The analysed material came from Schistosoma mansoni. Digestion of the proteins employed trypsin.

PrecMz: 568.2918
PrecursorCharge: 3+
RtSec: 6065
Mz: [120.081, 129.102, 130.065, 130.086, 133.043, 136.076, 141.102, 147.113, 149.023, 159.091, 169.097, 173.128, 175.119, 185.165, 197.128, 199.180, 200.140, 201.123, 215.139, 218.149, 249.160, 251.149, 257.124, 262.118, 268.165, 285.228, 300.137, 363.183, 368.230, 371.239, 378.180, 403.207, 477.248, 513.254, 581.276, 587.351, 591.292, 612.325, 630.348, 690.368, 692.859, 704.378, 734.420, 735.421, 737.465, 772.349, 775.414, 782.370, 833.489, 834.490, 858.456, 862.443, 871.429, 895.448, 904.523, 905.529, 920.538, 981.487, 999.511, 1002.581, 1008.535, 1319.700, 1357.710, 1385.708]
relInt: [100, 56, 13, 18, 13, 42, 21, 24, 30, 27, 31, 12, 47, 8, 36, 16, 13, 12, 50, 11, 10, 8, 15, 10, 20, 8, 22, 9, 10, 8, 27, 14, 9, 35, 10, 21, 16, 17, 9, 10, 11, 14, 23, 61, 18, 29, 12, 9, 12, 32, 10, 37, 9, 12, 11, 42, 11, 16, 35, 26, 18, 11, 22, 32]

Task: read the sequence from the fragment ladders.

Precursor: m/z 568.2918; charge: 3+; neutral mass: 1701.854 Da.

Reading the y ions from the C-terminus, with water plus a proton (19.018) as the start:
y1 147.113: +128.095 = K
y2 218.149: +71.036 = A
y3 378.180: +160.031 = C(+57.02)
y4 477.248: +99.068 = V
y5 591.292: +114.044 = N
y6 704.378: +113.086 = L/I
y7 775.414: +71.036 = A
y8 862.443: +87.029 = S
y9 999.511: +137.068 = H
What is left from the last y ion to MH+: 703.35 = residues not identified by this step

Result: {703.35}HSALNVC(+57.02)AK, incomplete where a mass is shown. L stands for leucine or isoleucine, which have the same mass.

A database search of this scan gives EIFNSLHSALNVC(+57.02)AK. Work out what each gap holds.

EIFNSL weighs 703.354, for the gap of 703.35.
The peptide's calculated mass is 1701.851 Da.

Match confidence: very strong, 99%
Marked peaks: 120.081 = immonium F | 129.102 = y1-H2O+ | 130.086 = y1-NH3+ | 133.043 = immonium C(cam) | 147.113 = y1+ | 200.140 = y2-H2O+ | 201.123 = y2-NH3+ | 215.139 = a2+ | 218.149 = y2+ | 378.180 = y3+ | 477.248 = y4+ | 591.292 = y5+ | 704.378 = y6+ | 775.414 = y7+ | 862.443 = y8+ | 981.487 = b9-H2O+ | 999.511 = y9+
Apparently also in the isolation window: MPAVFTTPLR (2+), giving 175.119 = y1+ | 300.137 = b3+ | 587.351 = y5+ | 734.420 = y6+ | 833.489 = y7+ | 904.523 = y8+